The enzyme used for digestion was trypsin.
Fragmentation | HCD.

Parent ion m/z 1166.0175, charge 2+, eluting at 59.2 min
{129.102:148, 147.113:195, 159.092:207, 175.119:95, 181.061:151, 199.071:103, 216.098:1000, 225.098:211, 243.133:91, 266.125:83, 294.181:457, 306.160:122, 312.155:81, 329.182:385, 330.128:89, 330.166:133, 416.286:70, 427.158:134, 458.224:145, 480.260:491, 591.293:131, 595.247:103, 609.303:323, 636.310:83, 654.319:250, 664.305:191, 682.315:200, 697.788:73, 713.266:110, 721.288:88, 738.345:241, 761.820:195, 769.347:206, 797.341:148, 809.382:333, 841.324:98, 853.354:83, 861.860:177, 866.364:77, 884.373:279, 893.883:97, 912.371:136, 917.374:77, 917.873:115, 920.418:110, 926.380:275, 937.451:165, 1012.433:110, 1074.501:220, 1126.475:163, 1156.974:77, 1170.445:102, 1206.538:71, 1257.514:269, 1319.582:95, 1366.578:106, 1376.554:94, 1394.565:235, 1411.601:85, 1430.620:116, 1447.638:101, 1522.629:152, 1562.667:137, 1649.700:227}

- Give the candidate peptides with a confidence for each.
  SQLESHSDQNMHQAEEWFK
Confidence in the match: very high

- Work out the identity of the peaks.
  y(1)-H2O+ = 129.102; y(1)+ = 147.113; immonium W = 159.092; b(2)-NH3+ = 199.071; b(2)+ = 216.098; int(SH) = 225.098; int(LE) = 243.133; int(HQ) = 266.125; y(2)+ = 294.181; b(3)-NH3+ = 312.155; b(3)+ = 329.182; int(AEE) = 330.128; int(LES) = 330.166; int(SHSD) = 427.158; b(4)+ = 458.224; y(3)+ = 480.260; y(4)-H2O+ = 591.293; y(4)+ = 609.303; a(6)+ = 654.319; b(6)-H2O+ = 664.305; b(6)+ = 682.315; b(12)++ = 697.788; y(5)+ = 738.345; b(13)++ = 761.820; b(7)+ = 769.347; b(14)++ = 797.341; y(6)+ = 809.382; b(15)-NH3++ = 853.354; b(15)++ = 861.860; b(8)-H2O+ = 866.364; b(8)+ = 884.373; y(14)++ = 893.883; b(16)-H2O++ = 917.374; b(16)-NH3++ = 917.873; y(7)-NH3+ = 920.418; b(16)++ = 926.380; b(9)+ = 1012.433; y(8)+ = 1074.501; b(10)+ = 1126.475; b(11)+ = 1257.514; y(10)+ = 1319.582; a(12)+ = 1366.578; b(12)-H2O+ = 1376.554; b(12)+ = 1394.565; y(11)-NH3+ = 1430.620; y(11)+ = 1447.638; b(13)+ = 1522.629; y(12)+ = 1562.667; y(13)+ = 1649.700

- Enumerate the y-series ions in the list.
  y1, y2, y3, y4, y5, y6, y8, y10, y11, y12, y13 and y14.

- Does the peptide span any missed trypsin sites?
  None.

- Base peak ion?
  The peak at m/z 216.098 belongs to b(2)+, i.e. the first 2 residues (SQ), charge 1+.

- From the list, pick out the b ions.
  b2, b3, b4, b6, b7, b8, b9, b10, b11, b12, b13, b14, b15 and b16.